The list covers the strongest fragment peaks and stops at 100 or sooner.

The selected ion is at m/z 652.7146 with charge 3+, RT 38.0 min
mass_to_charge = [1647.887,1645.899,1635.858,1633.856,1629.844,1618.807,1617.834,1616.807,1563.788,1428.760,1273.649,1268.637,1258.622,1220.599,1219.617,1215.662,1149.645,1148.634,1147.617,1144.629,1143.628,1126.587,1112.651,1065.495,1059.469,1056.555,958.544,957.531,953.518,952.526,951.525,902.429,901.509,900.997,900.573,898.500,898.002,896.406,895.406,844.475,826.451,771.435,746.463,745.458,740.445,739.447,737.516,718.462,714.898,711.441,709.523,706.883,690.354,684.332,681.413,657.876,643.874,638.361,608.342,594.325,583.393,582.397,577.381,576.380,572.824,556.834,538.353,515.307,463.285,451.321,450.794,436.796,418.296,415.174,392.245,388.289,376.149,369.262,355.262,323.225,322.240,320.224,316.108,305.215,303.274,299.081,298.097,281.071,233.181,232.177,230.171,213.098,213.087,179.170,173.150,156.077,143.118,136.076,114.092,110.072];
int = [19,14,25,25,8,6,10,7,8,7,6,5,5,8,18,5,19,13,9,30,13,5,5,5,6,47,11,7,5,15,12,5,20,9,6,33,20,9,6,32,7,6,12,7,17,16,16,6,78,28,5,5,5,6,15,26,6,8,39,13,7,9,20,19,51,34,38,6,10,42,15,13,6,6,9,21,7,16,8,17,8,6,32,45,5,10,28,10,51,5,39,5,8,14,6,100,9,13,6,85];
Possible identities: {"[TMTpro]-K[TMTpro]YPDYE[Methyl]SK[TMTpro]": "90%"}
Modified residues: a TMTpro tag on the N-terminus, a TMTpro tag on K1, methylation on E6 and a TMTpro tag on K8
Elemental formula: C72[13C]21H145N13[15N]6O25
Monoisotopic mass: 1955.1186 Da
Precursor mass error: +1.7 ppm
Matched intensity: 21%
Cleavages seen: 6 of 7
Protein: Hypoxia up-regulated protein 1 (HYOU1, Q9Y4L1)
Neutral mass: 1955.122 Da
Peak identities:
- y1, 451.321
- y2, 538.353
- y3, 681.413
- y4, 844.475
- y6, 1056.555
- y7, 1219.617
- b1, 737.516
- b1^2, 369.262
- b2, 900.573
- b2^2, 450.794
- b4, 1112.651
- b4^2, 556.834
- b5^2, 638.361
- a1, 709.523
- immonium Y, 136.076
- intact tag, 305.215

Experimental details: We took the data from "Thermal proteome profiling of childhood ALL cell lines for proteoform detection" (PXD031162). The biological source of the sample is Homo sapiens. Cells heated 3 min at 8 temperatures (41–63 °C), freeze-thaw lysis, soluble fraction digested with Lys-C/trypsin, TMTpro 16-plex labeled (two cell lines per set), HiRIEF fractionation (pI 3-10), nanoLC C18 on Q Exactive HF, DDA top5 HCD. Recorded for this sample: material: cells; health: childhood B cell precursor acute lymphoblastic leukemia; extract: soluble protein after heat treatment; fraction: 55. Digestion enzyme: trypsin. Instrument: Q Exactive HF; fragmentation: HCD.